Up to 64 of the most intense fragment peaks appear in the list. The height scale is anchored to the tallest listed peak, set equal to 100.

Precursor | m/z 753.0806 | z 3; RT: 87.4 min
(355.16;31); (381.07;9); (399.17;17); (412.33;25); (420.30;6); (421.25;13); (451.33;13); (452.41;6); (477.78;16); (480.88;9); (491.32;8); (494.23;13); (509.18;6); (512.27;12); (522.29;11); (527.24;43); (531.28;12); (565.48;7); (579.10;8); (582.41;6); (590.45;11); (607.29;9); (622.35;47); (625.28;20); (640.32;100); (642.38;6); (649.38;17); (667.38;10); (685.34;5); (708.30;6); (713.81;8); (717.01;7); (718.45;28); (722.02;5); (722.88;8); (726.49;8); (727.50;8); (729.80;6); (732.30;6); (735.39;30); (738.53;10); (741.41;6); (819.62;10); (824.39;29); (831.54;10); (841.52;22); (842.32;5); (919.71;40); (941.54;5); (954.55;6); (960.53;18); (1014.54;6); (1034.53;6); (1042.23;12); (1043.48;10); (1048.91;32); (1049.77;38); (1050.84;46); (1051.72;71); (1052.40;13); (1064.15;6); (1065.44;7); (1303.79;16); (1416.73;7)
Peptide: (tmtpro)-DAVQLETLELPPGC(cam)VRR
Confidence: high
Mods: a TMTpro tag on the N-terminus and carbamidomethylation on C14; Error: -0.9 ppm; Cleavages seen: 8 of 16; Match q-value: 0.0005; Source protein: Peptidyl-prolyl cis-trans isomerase FKBP10 (FKBP10, Q96AY3); Observed mass: 2256.220 Da
Assigned peaks: 919.71 -> y16^2, 824.39 -> y7-NH3, 718.45 -> b4, 412.33 -> y3-H2O, 841.52 -> y7, 960.53 -> b6, 649.38 -> y11^2, 477.78 -> y8^2, 1303.79 -> b9, 421.25 -> y7^2, 1042.23 -> b16^2, 590.45 -> y4 or b3, 831.54 -> b5, 1043.48 -> b7-H2O, 480.88 -> b6^2, 726.49 -> y6-H2O, 713.81 -> y12^2, 491.32 -> b2, 579.10 -> b8-H2O^2, 1416.73 -> b10, 954.55 -> y8, 420.30 -> b1, 842.32 -> y7 isotope

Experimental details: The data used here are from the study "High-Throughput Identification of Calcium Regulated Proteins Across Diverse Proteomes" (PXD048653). Source species: Homo sapiens. Conditions of this sample: strain: HEK293T; material: cell lysate, soluble fraction after heating; treatment: thermal gradient 42-62 °C (PISA); fraction: 2. Digested with trypsin. The spectra come from Orbitrap Eclipse, and fragmentation was by CID. Fragment tolerance: 0.5 m/z.